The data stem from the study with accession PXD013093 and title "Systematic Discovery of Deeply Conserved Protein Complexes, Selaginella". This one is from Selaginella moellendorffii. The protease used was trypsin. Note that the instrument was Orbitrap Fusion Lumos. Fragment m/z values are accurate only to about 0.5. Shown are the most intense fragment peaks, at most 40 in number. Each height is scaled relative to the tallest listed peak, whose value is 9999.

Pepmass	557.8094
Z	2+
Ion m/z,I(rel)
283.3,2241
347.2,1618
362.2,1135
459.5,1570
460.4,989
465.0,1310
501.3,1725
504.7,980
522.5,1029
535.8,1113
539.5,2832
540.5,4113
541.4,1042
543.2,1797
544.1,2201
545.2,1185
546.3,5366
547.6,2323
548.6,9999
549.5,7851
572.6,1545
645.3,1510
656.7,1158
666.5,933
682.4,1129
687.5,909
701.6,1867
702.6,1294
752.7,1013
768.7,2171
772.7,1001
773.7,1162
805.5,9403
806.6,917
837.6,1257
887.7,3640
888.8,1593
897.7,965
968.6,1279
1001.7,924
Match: GEQIQVLEAK (98%)
Modified residues: none; Formula: C48H83N13O17; Mass error: +1.1 ppm; Explained intensity: 21%; Cleavages seen: 5 of 9; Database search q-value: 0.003; Precursor neutral mass: 1113.604 Da
Peak labels: 347.2 is y3 | 465.0 is y8++ | 548.6 is precursor-H2O++ | 687.5 is y6 | 768.7 is b7 | 897.7 is b8 | 968.6 is b9